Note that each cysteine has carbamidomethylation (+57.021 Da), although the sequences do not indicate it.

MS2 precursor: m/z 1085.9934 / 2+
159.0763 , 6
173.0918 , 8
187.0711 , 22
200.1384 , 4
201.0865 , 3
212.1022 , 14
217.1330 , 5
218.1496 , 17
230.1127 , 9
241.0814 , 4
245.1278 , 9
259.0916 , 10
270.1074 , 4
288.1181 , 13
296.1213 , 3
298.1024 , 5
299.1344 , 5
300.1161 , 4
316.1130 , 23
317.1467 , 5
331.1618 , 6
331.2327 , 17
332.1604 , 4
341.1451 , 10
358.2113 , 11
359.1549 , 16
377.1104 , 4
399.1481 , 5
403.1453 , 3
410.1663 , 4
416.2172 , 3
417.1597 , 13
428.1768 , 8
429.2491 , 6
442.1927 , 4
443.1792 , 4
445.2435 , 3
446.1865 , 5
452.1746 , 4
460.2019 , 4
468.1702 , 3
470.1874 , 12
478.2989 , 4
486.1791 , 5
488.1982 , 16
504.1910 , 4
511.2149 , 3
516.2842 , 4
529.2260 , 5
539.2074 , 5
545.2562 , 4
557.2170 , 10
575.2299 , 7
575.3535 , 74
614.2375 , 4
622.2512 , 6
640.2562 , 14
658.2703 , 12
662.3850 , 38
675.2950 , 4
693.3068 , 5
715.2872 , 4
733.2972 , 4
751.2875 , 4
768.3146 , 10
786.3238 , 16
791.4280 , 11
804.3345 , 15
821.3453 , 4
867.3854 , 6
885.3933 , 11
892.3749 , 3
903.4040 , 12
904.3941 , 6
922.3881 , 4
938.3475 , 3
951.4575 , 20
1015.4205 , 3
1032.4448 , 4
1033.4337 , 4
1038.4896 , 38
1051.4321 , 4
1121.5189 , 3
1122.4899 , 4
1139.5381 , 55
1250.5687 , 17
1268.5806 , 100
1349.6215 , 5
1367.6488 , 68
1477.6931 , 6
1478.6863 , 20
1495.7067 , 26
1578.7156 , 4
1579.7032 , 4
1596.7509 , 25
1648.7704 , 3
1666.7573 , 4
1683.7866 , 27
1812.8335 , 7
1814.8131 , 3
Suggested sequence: ATGEESTQVETSCESPFLAK
Chance of being right: 99%
Other contenders: none
Modified residues: only the fixed ones; Molecular formula: C90H143N23O37S; Theoretical neutral mass: 2169.9736 Da; Bonds covered: 17 of 19; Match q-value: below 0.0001; Neutral mass: 2169.972 Da; Residues the ladder does not order: A1-T2, A19-K20
Peak identities: 218.1496: y2; 331.2327: y3; 478.2989: y4; 575.3535: y5; 662.3850: y6; 791.4280: y7; 951.4575: y8; 1038.4896: y9; 1139.5381: y10; 1268.5806: y11; 1367.6488: y12; 1495.7067: y13; 1596.7509: y14; 1683.7866: y15; 1812.8335: y16; 173.0918: b2; 230.1127: b3; 359.1549: b4; 488.1982: b5; 575.2299: b6; 804.3345: b8; 903.4040: b9; 1032.4448: b10; 200.1384: y2-H2O; 1121.5189: y10-H2O; 1250.5687: y11-H2O; 1477.6931: y13-H2O; 1478.6863: y13-NH3; 1666.7573: y15-NH3; 212.1022: b3-H2O; 341.1451: b4-H2O; 470.1874: b5-H2O; 557.2170: b6-H2O; 658.2703: b7-H2O; 786.3238: b8-H2O; 885.3933: b9-H2O; 1015.4205: b10-NH3; 331.1618: a4; 460.2019: a5; 159.0763: internal TG; 187.0711: internal GE; 217.1330: internal PF-CO; 241.0814: internal EE-H2O; 245.1278: internal PF; 259.0916: internal EE; 270.1074: internal TGE-H2O; 288.1181: internal TGE; 298.1024: internal GEE-H2O; 299.1344: internal STQ-H2O; 316.1130: internal GEE; 317.1467: internal STQ; 332.1604: internal SPF; 358.2113: internal PFL; 377.1104: internal SCE; 403.1453: internal GEES; 417.1597: internal TGEE; 429.2491: internal PFLA; 445.2435: internal SPFL; 446.1865: internal ESTQ

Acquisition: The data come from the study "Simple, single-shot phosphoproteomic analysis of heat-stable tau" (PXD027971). The study's record names Macaca mulatta and Rattus norvegicus. Conditions of this sample: material: dorsolateral prefrontal cortex; time: 15.5 years of age; age group: young; extract: heat-stable fraction, total lysate (unenriched). Cleavage enzyme: trypsin. Which instrument? Q Exactive.